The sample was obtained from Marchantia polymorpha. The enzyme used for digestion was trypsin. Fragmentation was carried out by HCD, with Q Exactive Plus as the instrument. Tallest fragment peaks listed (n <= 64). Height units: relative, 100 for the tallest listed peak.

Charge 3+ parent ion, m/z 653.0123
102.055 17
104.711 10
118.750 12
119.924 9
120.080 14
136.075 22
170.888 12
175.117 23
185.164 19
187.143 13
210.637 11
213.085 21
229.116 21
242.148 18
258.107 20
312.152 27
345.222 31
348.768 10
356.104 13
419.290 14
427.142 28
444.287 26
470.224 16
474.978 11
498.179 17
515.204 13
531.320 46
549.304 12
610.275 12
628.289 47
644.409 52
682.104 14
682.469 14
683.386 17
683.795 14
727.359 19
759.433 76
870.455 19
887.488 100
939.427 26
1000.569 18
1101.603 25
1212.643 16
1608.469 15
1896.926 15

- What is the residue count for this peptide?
  18 residues long.

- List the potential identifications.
  QEDAAIVETLQDLSVGLR
Estimated confidence: very high, 99%

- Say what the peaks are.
  m/z 175.117: y1
m/z 345.222: y3
m/z 444.287: y4
m/z 531.320: y5
m/z 644.409: y6
m/z 759.433: y7
m/z 887.488: y8
m/z 1000.569: y9
m/z 1101.603: y10
m/z 258.107: b2
m/z 515.204: b5
m/z 628.289: b6
m/z 727.359: b7
m/z 870.455: y8-NH3
m/z 1212.643: y11-H2O
m/z 356.104: b3-NH3
m/z 427.142: b4-NH3
m/z 498.179: b5-NH3
m/z 610.275: b6-H2O
m/z 939.427: b9-H2O
m/z 229.116: internal VE
m/z 242.148: internal LQ
m/z 102.055: imm(E)